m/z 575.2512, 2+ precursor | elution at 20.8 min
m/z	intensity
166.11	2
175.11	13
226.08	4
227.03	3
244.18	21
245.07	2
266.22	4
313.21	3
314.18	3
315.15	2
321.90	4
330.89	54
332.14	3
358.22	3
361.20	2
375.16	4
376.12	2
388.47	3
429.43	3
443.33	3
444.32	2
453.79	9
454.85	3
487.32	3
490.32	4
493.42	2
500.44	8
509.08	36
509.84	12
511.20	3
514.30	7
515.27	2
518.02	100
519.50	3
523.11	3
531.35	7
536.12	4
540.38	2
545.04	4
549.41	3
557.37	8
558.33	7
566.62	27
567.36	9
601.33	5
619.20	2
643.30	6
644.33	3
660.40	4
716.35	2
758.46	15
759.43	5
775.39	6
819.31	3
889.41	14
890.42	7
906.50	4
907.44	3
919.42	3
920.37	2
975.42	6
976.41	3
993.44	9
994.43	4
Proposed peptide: DQMDEAERR (99%)
Modifications: none
Formula: C43H72N16O19S
Error: -0.2 ppm
Share of listed intensity explained: 70%
Backbone bonds with an ion: 7 of 8
Annotated peaks:
175.11 y1
531.35 y4
266.22 y4^2
660.40 y5
330.89 y5^2
775.39 y6
906.50 y7
453.79 y7^2
518.02 y8^2
244.18 b2
375.16 b3
490.32 b4
619.20 b5
819.31 b7
975.42 b8
313.21 y2-H2O
314.18 y2-NH3
443.33 y3-NH3
514.30 y4-NH3
643.30 y5-NH3
758.46 y6-NH3
889.41 y7-NH3
509.08 y8-H2O^2
226.08 b2-H2O
358.22 b3-NH3
515.27 y4-NH3 iso1
644.33 y5-NH3 iso1
759.43 y6-NH3 iso1
890.42 y7-NH3 iso1
907.44 y7 iso1
976.41 b8 iso1

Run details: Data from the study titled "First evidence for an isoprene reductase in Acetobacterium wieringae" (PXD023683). The sample: organism: enrichment culture (Acetobacterium wieringae and Comamonas sp.); material: cells; medium: H2/bicarbonate minimal medium; treatment: no isoprene; time: 10 days. Digestion protease: trypsin. MS2 spectra: HCD, acquired on Orbitrap Fusion Lumos. MS2 resolution: low (0.5 m/z tolerance).